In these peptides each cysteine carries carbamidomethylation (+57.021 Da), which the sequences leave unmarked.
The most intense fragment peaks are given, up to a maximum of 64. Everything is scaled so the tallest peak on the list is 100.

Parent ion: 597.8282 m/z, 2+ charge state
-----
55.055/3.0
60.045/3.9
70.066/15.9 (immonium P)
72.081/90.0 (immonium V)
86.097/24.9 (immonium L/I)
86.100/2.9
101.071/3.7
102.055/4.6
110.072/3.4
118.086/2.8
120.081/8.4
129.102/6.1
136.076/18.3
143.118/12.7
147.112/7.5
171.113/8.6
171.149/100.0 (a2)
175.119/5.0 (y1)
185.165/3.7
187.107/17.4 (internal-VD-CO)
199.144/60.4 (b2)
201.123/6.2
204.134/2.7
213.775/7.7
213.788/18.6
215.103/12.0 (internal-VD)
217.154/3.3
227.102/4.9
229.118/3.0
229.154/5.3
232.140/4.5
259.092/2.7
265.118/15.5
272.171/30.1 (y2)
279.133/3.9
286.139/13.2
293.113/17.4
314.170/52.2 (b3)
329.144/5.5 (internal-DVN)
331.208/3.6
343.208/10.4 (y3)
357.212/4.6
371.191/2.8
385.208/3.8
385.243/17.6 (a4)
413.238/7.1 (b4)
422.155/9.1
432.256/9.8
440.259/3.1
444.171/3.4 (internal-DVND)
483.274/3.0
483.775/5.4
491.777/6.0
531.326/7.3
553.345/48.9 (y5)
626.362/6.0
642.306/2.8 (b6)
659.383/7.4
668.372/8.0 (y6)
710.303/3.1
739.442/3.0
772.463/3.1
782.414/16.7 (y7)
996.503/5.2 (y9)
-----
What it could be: {"VVDVNDPLAPR": "near certain, 99%"}
Molecular formula: C52H87N15O17 | Theoretical neutral mass: 1193.6404 Da | Precursor error: +1.2 ppm | Intensity explained: 66% | Bond coverage: 8 of 10 | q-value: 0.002 | Source protein: Inorganic pyrophosphatase (CNAG_02545, J9VM09) | Species: Cryptococcus neoformans | Termini: one end was not made by the enzyme

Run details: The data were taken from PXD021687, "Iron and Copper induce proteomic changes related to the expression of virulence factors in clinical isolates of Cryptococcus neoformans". Source species: Cryptococcus neoformans VNI. Sample details: strain: clinical isolate 2807 (VNI); material: cytoplasmic protein extract of yeast cells; medium: minimal medium. Proteins were digested with trypsin. Data were collected on Q Exactive HF.